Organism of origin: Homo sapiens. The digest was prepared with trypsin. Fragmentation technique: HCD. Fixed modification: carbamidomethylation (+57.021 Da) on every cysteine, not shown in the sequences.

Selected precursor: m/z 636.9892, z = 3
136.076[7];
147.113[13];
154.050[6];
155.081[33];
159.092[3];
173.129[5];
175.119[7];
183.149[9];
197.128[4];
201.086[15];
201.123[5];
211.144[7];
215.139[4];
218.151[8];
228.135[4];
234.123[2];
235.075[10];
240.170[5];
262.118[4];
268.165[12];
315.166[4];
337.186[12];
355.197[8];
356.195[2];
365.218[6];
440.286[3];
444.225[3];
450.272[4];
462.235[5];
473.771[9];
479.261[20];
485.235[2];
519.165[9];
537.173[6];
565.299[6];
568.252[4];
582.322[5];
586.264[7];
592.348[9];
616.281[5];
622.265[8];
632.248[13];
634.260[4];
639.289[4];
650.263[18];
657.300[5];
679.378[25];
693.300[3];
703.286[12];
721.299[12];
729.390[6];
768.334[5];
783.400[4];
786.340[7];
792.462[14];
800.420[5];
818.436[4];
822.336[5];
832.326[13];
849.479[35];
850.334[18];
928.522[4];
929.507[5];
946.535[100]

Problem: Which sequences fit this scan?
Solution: SM(ox)MGGGLAEIPGLSINFAK
Confidence: 90%
Could also be: SMM(ox)GGGLAEIPGLSINFAK (confidence 5%)
The peaks do not settle the modification site.

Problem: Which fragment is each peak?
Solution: y1 = 147.113 | internal PG = 155.081 | internal IP-28 = 183.149 | internal AE = 201.086 | y2-17 = 201.123 | internal IP = 211.144 | y2 = 218.151 | internal IN = 228.135 | internal NF-28 = 234.123 | b2 = 235.075 | internal NF = 262.118 | internal IPG = 268.165 | internal SIN = 315.166 | internal PGLS = 355.197 | y3 = 365.218 | y4-17 = 462.235 | y9^2 = 473.771 | y4 = 479.261 | b6-18 = 519.165 | internal PGLSIN = 582.322 | b7-64 = 586.264 | y5 = 592.348 | a7 = 622.265 | b7-18 = 632.248 | b7 = 650.263 | b8-64 = 657.300 | y6 = 679.378 | b8-18 = 703.286 | b8 = 721.299 | b9-64 = 786.340 | y7 = 792.462 | b9-18 = 832.326 | y8 = 849.479 | b9 = 850.334 | y9-18 = 928.522 | y9-17 = 929.507 | y9 = 946.535